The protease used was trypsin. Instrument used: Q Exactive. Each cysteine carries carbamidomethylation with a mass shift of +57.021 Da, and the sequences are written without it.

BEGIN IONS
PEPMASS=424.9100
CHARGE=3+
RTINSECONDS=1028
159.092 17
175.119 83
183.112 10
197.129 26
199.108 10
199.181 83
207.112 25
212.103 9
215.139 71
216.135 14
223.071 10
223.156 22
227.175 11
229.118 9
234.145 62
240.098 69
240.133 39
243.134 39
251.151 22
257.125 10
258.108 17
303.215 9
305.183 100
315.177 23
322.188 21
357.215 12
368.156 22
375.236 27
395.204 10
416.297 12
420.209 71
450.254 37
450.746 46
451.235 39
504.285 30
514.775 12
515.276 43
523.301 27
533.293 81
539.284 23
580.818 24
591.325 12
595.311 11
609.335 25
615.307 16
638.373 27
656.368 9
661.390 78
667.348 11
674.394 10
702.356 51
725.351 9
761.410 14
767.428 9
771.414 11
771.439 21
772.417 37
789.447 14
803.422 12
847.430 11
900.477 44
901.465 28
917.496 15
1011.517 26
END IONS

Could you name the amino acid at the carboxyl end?
Lysine, i.e. K.

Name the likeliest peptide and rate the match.
ILEQQKLDASK (prob. 99%)

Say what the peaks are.
a2 (199.181); LE-CO internal (215.139); y2-H2O (216.135); b2 (227.175); LD internal (229.118); y2 (234.145); EQ-H2O internal (240.098); LE internal (243.134); QQ internal (257.125); EQ internal (258.108); y3 (305.183); KLD internal (357.215); y4 (420.209); y8-H2O++ (450.254); y8-NH3++ (450.746); y9-H2O++ (514.775); y5 (533.293); b5-NH3 (595.311); y6 (661.390); y7-H2O (771.439); y7-NH3 (772.417); y7 (789.447); y8-NH3 (900.477)

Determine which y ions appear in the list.
y2, y3, y4, y5, y6 and y7.

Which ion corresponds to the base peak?
The peak at m/z 305.183 is y3: the last 3 residues (ASK), charge 1+.

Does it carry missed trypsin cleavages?
Missed sites: 1, after K6.